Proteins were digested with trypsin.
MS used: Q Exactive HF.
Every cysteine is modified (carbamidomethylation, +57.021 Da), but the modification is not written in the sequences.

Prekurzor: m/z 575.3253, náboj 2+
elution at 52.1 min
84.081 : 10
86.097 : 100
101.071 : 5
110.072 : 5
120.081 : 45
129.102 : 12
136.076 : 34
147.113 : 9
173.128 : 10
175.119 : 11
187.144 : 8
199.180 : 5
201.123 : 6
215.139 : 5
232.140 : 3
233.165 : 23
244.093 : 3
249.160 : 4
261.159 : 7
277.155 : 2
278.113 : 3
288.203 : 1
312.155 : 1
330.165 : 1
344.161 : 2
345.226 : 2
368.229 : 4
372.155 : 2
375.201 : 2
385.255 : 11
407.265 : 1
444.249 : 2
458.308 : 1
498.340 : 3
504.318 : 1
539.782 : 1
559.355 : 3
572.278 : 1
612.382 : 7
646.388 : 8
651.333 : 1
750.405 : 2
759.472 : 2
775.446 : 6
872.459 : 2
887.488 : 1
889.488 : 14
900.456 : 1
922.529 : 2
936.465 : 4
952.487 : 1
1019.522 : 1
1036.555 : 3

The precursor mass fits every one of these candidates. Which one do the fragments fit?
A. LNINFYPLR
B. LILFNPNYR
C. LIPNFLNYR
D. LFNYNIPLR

Option D. The matched b and y ions number 5 for A, 2 for B, 2 for C and 10 for D.

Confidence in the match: 99%
Fragment ions:
y1	175.119
y2	288.203
y3	385.255
y4	498.340
y5	612.382
y6	775.446
y7	889.488
y8	1036.555
b2	261.159
b3	375.201
y3-17	368.229
y7-17	872.459
y8-17	1019.522
a2	233.165
internal NY	278.113
immonium L/I	86.097
immonium F	120.081
immonium Y	136.076